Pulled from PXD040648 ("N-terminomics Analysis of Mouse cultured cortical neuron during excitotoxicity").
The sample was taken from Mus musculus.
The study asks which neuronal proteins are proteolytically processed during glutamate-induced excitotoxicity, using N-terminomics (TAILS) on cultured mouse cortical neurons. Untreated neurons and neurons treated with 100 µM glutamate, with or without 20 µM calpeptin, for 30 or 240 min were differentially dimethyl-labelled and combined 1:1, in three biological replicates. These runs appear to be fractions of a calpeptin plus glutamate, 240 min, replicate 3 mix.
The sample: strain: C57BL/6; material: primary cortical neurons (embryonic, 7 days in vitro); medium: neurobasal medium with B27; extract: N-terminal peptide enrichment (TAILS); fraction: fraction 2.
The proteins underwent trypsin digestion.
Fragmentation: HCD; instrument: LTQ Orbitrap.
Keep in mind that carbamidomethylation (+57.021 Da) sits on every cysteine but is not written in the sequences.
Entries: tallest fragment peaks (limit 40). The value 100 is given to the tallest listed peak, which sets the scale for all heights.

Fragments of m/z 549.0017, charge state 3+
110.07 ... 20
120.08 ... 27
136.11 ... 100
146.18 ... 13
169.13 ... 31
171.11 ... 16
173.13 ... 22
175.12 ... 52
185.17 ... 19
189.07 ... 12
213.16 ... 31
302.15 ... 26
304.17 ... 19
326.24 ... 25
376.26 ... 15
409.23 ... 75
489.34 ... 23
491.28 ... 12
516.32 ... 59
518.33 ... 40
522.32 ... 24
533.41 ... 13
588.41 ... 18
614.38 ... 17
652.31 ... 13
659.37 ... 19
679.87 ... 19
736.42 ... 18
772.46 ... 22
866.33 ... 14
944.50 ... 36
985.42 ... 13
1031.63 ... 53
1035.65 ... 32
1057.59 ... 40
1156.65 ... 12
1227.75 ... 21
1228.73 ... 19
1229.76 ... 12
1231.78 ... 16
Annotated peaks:
110.07  immonium H
136.11  a1
171.11  int LG
175.12  y1
185.17  int LV-CO
213.16  int LV
326.24  int LVL
376.26  b3
409.23  y3
489.34  b4
522.32  y4
588.41  b5
659.37  y5
772.46  y6
944.50  y8
1057.59  y9
1156.65  y10
Interpretation: [+32.0564]-MLVLVLGDLHIPHR
Est. probability: 90%
Chemical formula: C76H125[2H]4N21O17S
Calculated monoisotopic mass: 1643.9847 Da
Intensity explained: 51%
Bonds covered: 9 of 13
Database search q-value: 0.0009
Stretches of unproven order: M1-V3, G7-D8, P12-H13